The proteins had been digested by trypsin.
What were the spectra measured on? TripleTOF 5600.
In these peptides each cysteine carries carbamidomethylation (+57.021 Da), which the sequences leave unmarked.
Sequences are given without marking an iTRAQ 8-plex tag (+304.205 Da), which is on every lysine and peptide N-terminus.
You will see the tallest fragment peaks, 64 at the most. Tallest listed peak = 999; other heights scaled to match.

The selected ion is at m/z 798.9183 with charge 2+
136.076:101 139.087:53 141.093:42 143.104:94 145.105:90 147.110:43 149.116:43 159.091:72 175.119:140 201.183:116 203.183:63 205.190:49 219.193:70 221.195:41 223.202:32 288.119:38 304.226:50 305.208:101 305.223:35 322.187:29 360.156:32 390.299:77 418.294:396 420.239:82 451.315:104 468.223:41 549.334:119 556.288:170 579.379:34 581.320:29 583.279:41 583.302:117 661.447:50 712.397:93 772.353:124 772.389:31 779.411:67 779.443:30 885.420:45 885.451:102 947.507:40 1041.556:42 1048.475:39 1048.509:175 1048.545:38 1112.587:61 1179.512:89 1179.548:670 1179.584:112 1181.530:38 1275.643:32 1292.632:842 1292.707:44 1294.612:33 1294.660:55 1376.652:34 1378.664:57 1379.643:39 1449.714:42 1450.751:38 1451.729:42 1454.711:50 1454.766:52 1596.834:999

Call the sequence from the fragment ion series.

The precursor m/z of 798.9183 at charge 2+ translates to a neutral mass of 1595.822 Da.

y ions: C-terminus first, starting mass water plus a proton (19.018):
y1 175.119: +156.101 = R
y2 322.187: +147.068 = F
y4 556.288: +234.101 = tentatively A + Y, or F + S, or H + P, order unknown
y6 772.353: +216.065 = tentatively D + T, or E + S, order unknown
y7 885.451: +113.098 = L/I
y8 1048.509: +163.058 = Y
y9 1179.548: +131.039 = M
Subtract the last y ion from the whole peptide (MH+): 417.28 = L/I with the terminal +304.21

Stepping through the b ions from the N-terminus, beginning from a proton (1.007):
b1 418.294: +417.287 = L/I with the terminal +304.21
b2 549.334: +131.040 = M
b3 712.397: +163.063 = Y
b? 1041.556: +329.159 = a gap, left open
b? 1112.587: +71.031 = A
b? 1275.643: +163.056 = Y
Last b ion to whole peptide (MH+, less water): 303.18 = tentatively F + R, order unknown

What the steps support is LMYL[216.065 Da]AYFR; they leave the rest open. Leu and Ile weigh the same, so both are written L.

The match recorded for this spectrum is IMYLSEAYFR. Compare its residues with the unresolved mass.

216.065: SE, 216.075 by calculation
Its calculated mass is 1595.832 Da, and the precursor gives 1595.822.

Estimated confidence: 0.99
Annotated peaks:
m/z 136.076: immonium Y
m/z 175.119: y1
m/z 288.119: SEA internal
m/z 322.187: y2
m/z 390.299: a1
m/z 418.294: b1
m/z 468.223: y3-NH3
m/z 549.334: b2
m/z 556.288: y4
m/z 712.397: b3
m/z 772.353: y6
m/z 885.451: y7
m/z 1041.556: b6
m/z 1048.509: y8
m/z 1112.587: b7
m/z 1179.548: y9
m/z 1275.643: b8
m/z 1596.834: parent